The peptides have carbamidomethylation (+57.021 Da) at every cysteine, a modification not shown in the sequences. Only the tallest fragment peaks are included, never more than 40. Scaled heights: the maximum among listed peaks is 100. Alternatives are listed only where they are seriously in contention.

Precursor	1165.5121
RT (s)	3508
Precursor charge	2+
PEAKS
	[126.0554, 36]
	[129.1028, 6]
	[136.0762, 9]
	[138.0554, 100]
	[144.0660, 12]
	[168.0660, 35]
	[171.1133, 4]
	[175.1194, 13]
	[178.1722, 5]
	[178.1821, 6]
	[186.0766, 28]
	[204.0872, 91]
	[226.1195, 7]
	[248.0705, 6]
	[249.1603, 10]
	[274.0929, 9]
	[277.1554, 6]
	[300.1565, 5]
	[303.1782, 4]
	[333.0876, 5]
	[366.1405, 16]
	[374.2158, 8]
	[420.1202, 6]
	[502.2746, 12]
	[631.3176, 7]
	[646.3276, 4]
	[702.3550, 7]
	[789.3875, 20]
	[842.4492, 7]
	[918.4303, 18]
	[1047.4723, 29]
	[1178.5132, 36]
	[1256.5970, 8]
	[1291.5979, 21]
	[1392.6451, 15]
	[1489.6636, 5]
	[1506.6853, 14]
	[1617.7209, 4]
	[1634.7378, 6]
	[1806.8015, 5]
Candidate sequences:
  LYSCGDQNTLMEESAEQAQR [almost certain]
Mods: only the fixed ones
Elemental formula: C93H148N28O38S2
Precursor error: +6.3 ppm
Intensity explained: 40%
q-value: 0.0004
Cleavage: one end was not made by the enzyme
Labelled peaks:
| m/z | ion |
|---|---|
| 1178.5132 | y10 |
| 1047.4723 | y9 |
| 1291.5979 | y11 |
| 789.3875 | y7 |
| 918.4303 | y8 |
| 1392.6451 | y12 |
| 1506.6853 | y13 |
| 175.1194 | y1 |
| 502.2746 | y4 |
| 249.1603 | a2 |
| 136.0762 | immonium Y |
| 374.2158 | y3 |
| 702.3550 | y6 |
| 631.3176 | y5 |
| 420.1202 | int(SCGD) |
| 277.1554 | b2 |
| 1634.7378 | y14 |
| 333.0876 | int(CGD) |
| 1806.8015 | y16 |
| 1489.6636 | y13-17 |
| 303.1782 | y2 |
| 1617.7209 | y14-17 |

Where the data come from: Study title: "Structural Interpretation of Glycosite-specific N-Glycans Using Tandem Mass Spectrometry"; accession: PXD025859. Recorded for this sample: organism: Mus musculus; material: brain; treatment: untreated; extract: MAX glycopeptide enrichment. Digestion of the proteins employed trypsin. The instrument was Orbitrap Fusion Lumos, and the fragmentation method was HCD.